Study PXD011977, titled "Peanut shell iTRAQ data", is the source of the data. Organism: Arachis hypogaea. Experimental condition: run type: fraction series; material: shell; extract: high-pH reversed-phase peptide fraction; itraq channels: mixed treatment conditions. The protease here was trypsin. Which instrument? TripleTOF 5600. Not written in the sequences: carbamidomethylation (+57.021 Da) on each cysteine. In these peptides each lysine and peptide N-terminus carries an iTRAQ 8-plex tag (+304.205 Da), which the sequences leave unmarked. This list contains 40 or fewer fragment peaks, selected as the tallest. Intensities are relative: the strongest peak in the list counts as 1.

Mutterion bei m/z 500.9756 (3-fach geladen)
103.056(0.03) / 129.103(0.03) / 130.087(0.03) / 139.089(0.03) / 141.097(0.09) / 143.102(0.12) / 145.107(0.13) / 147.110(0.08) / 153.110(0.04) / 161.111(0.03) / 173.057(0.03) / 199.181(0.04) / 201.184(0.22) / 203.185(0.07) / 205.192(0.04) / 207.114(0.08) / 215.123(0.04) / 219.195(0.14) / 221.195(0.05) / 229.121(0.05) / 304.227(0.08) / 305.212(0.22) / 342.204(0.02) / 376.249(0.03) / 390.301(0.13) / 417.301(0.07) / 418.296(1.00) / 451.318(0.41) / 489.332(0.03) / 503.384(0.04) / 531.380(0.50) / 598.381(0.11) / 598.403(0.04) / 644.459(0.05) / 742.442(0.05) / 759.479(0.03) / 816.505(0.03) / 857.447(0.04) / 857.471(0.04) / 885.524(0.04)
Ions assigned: b1 (418.296) | b2 (531.380) | y1 (451.318) | whole tag (305.212) | a1 (390.301) | y2 (598.381) | y4 (742.442) | b3 (644.459) | a2 (503.384) | y5 (857.471) | b6-H2O (885.524) | b4 (759.479) | b5 (816.505) | int DG (173.057) | int IID (342.204)
Peptide call: IIIDGSFK
Reliability: firm, 99%
Mods: only the fixed ones
Monoisotopic mass: 1499.9173 Da
Intensity explained: 63%
Cleavages seen: 7 of 7
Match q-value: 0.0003
Source protein: Uncharacterized protein (Ahy_A05g023774, A0A445D4G8)
Position in protein: 138-145
Observed mass: 1499.905 Da